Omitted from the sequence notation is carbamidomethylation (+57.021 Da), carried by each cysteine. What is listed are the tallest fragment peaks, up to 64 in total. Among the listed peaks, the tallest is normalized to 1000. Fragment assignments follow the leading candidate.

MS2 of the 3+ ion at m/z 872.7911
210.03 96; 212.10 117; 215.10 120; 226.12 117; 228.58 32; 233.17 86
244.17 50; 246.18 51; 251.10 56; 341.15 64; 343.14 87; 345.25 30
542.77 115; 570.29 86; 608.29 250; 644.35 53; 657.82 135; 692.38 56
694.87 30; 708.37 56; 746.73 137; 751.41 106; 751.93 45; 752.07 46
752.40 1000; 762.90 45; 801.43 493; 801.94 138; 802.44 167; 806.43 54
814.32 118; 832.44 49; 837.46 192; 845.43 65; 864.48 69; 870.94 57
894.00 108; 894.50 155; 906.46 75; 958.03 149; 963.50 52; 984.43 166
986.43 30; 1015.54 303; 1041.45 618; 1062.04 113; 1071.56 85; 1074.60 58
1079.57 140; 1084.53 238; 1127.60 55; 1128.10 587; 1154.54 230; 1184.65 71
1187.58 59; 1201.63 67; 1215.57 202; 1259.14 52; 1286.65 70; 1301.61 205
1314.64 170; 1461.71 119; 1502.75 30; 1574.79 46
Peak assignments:
m/z 246.18: y2
m/z 345.25: y3
m/z 832.44: y8
m/z 644.35: y12²⁺
m/z 694.87: y13²⁺
m/z 751.41: y14²⁺
m/z 801.94: y15²⁺
m/z 837.46: y16²⁺
m/z 894.00: y17²⁺
m/z 958.03: y18²⁺
m/z 1015.54: y19²⁺
m/z 1079.57: y20²⁺
m/z 1128.10: y21²⁺
m/z 752.40: y21³⁺
m/z 1201.63: y22²⁺
m/z 801.43: y22³⁺
m/z 1259.14: y23²⁺
m/z 215.10: b2
m/z 762.90: b14-H2O²⁺
m/z 341.15: internal PQD
m/z 802.44: y15²⁺ M+1
m/z 894.50: y17²⁺ M+1
Best hit: VDFPQDQLATLTGRIQ[Deamidated]EAGTEVVK (prob. 95%)
Modified residues: deamidation on Q16
Molecular formula: C114H186N30O40
Intensity explained: 47%
Bonds covered: 15 of 23
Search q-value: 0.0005

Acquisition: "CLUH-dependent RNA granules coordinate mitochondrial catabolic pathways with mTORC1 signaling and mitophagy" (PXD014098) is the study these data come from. The sample under study is from Mus musculus. Recorded for this sample: material: primary hepatocytes; genotype: liver-specific Cluh knockout. The proteins were cleaved with trypsin. The instrument was Q Exactive, and the fragmentation method was HCD.